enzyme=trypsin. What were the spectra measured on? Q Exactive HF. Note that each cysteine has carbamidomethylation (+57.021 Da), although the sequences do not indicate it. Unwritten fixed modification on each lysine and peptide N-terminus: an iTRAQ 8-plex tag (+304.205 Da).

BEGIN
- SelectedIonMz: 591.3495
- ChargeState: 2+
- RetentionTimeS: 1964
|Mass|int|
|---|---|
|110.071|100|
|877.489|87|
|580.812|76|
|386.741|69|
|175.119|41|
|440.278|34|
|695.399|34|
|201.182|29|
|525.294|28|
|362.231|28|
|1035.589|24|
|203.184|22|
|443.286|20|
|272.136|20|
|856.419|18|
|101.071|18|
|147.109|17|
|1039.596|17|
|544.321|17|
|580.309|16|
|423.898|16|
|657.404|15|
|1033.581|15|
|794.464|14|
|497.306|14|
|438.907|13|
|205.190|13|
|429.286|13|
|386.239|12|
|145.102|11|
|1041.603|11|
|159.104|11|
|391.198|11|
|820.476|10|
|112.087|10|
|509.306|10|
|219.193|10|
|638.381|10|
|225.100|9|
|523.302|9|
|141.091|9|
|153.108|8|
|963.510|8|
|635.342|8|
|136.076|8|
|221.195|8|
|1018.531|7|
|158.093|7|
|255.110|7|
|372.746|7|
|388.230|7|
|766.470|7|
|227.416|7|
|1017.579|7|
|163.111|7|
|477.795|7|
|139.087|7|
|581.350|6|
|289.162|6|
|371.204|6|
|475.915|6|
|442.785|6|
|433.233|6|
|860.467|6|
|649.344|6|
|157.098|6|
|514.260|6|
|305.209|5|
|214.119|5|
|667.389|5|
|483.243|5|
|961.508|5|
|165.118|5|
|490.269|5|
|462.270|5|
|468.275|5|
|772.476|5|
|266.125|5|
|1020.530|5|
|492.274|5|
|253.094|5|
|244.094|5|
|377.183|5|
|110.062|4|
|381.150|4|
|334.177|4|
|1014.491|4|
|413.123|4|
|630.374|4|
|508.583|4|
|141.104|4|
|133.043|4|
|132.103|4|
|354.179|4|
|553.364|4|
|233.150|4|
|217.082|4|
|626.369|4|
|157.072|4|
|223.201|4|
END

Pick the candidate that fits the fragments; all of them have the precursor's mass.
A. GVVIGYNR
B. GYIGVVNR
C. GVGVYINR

B (GYIGVVNR). Matching b and y ions: 4 for A, 11 for B and 4 for C.

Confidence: firm
Fragment annotation: {"175.119": "y1", "695.399": "b4", "525.294": "b2", "362.231": "b1", "272.136": "y2-NH3", "544.321": "y5", "657.404": "y6", "794.464": "b5", "497.306": "a2", "820.476": "y7", "112.087": "imm. R-NH3", "638.381": "b3", "136.076": "imm. Y", "158.093": "y1-NH3", "388.230": "y3", "289.162": "y2", "371.204": "y3-NH3", "334.177": "internal-YIG"}